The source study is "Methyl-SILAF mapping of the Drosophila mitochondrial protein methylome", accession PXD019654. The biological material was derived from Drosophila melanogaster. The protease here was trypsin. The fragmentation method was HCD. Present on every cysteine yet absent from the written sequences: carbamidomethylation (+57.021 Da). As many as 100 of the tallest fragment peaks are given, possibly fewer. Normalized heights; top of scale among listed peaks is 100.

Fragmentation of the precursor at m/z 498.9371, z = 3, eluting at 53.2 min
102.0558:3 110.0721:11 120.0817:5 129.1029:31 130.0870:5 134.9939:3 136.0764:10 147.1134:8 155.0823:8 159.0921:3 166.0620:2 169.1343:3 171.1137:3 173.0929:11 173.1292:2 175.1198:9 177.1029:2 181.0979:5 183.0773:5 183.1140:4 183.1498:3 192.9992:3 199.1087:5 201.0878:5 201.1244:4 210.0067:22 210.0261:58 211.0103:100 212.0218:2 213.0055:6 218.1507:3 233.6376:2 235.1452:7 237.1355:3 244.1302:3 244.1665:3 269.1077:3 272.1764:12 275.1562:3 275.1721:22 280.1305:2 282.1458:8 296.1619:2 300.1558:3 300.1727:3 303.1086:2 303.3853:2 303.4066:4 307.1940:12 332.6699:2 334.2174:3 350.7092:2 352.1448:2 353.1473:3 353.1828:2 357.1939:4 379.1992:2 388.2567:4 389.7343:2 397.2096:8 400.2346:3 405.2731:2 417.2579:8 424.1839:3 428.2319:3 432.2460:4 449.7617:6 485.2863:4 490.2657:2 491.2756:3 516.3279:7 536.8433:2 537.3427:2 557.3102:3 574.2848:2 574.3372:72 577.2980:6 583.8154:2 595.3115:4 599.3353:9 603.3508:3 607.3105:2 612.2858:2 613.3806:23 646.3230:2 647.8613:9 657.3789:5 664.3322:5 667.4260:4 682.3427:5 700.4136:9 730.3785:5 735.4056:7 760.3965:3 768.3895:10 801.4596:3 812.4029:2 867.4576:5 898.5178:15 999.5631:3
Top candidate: EAPPTTPTSPVNRK
Confidence: high, 99%
PTMs: none | Monoisotopic mass: 1493.7838 Da | Precursor mass error: +3.8 ppm | Protein's organism: Drosophila melanogaster
Fragment annotation: y1+ 147.1134, y3+ 417.2579, y4+ 516.3279, y5+ 613.3806, y5++ 307.1940, y6+ 700.4136, y6++ 350.7092, y7+ 801.4596, y8+ 898.5178, y8++ 449.7617, y9+ 999.5631, y11++ 599.3353, y12++ 647.8613, y12+++ 432.2460, b2+ 201.0878, y1-H2O+ 129.1029, y1-NH3+ 130.0870, y3-NH3+ 400.2346, y9-H2O++ 491.2756, b2-H2O+ 183.0773, b3-H2O+ 280.1305, a1+ 102.0558, a2+ 173.0929, int. PTT-H2O 282.1458, int. PPT 296.1619, int. PTT 300.1558, int. PPTT 397.2096, int. PPTTPT 595.3115